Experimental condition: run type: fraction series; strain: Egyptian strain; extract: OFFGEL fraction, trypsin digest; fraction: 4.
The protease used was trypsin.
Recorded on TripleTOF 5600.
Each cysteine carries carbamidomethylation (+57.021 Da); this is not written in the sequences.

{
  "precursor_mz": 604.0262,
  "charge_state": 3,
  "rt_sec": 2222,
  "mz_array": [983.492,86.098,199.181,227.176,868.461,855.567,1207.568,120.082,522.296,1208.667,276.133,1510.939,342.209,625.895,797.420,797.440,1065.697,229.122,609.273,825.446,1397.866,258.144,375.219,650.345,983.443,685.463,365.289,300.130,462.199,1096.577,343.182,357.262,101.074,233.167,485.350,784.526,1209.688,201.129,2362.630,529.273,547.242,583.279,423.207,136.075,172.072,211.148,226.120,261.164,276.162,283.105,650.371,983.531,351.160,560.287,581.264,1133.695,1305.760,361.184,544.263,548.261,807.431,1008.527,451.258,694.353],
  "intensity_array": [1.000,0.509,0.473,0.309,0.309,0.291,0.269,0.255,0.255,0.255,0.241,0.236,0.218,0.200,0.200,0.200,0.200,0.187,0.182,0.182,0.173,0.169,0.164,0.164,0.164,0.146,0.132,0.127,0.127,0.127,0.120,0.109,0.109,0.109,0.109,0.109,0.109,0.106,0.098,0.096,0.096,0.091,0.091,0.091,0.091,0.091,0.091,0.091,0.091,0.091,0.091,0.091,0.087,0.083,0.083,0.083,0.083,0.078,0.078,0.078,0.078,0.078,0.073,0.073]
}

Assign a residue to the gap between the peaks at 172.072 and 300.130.
The match is glutamine (Q): gap 128.058, residue mass 128.059.

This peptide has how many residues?
The peptide is 17 residues long.

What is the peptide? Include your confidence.
NGQLFGQPIAVSIKPLK, 99%

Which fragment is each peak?
y4	485.350
y6	685.463
y7	784.526
y8	855.567
y10	1065.697
y12^2+	625.895
y13	1397.866
y14	1510.939
b2	172.072
b3	300.130
b5	560.287
b3-NH3	283.105
b10-H2O	1008.527
internal AVS	258.144
imm. L/I	86.098
imm. Q	101.074
imm. F	120.082

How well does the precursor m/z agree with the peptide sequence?
From the calculated m/z, 604.0244, an error of +3.0 ppm follows.

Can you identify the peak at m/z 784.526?
The peak at m/z 784.526 comes from y7, that is, the last 7 residues (VSIKPLK), charge 1+.